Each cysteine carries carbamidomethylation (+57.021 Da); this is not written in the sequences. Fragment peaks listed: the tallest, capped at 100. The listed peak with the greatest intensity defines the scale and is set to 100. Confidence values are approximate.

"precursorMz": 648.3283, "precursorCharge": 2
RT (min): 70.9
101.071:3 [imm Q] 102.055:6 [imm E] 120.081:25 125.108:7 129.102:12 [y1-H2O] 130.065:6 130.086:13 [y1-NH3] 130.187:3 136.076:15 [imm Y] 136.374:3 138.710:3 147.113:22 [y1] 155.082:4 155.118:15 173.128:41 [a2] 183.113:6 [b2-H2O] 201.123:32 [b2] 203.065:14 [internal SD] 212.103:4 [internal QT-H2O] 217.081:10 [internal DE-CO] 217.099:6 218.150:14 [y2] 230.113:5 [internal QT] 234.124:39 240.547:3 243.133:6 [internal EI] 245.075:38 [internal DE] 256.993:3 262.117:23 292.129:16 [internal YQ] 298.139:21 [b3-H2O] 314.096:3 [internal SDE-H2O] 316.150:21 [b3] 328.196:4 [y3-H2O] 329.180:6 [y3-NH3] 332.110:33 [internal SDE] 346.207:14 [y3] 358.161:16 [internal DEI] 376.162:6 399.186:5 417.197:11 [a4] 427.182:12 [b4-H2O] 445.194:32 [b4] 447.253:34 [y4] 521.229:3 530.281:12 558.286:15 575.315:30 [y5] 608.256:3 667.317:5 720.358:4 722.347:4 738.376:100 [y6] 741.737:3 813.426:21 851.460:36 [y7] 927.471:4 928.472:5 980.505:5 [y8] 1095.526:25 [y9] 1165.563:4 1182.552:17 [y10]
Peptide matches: {"LSDEIYQTQAK": "99%"}
Calculated monoisotopic mass: 1294.6405 Da; Cleavages seen: 10 of 10; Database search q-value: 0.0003

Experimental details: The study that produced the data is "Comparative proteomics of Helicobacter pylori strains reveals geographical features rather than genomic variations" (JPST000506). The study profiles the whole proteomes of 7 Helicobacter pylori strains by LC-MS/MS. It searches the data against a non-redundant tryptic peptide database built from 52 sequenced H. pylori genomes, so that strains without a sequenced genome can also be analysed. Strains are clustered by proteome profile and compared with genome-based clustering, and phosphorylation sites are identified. Conditions of this sample: organism: Helicobacter pylori. The digest was prepared with trypsin.